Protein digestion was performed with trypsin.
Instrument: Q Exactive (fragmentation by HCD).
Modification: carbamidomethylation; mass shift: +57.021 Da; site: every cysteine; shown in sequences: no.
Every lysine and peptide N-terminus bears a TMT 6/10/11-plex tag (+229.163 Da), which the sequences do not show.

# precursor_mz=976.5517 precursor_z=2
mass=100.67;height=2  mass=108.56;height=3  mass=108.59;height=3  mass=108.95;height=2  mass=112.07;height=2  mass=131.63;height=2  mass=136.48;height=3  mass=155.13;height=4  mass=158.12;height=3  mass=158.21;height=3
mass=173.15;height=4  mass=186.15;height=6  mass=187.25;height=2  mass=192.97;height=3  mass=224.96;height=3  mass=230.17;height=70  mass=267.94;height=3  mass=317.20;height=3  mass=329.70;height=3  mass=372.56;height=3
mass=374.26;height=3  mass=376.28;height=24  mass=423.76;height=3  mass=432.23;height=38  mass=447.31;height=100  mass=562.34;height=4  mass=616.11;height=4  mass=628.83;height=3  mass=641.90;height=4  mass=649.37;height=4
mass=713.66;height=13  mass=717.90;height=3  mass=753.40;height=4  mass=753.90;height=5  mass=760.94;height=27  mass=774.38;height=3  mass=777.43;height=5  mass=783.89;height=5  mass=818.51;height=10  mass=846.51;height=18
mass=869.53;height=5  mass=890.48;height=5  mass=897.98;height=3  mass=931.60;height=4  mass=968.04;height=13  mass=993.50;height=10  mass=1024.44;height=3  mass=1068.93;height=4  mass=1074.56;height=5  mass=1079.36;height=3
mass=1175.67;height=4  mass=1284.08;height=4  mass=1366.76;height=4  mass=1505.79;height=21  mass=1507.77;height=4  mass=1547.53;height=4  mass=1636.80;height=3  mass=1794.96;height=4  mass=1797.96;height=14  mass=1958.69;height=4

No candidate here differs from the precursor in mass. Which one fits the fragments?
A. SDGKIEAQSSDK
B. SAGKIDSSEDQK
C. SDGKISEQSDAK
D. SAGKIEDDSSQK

Candidate C: SDGKISEQSDAK. Series b and y, matched ions: 6 for A, 2 for B, 13 for C and 2 for D.

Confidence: high
Ions assigned: {"230.17": "cleaved tag", "317.20": "b1", "376.28": "y1", "432.23": "b2", "447.31": "y2", "562.34": "y3", "649.37": "y4", "753.40": "b10^2", "753.90": "b10^2 isotope", "760.94": "y10^2", "777.43": "y5", "818.51": "a4", "846.51": "b4", "968.04": "parent-NH3^2", "993.50": "y7", "1175.67": "b7", "1505.79": "b10"}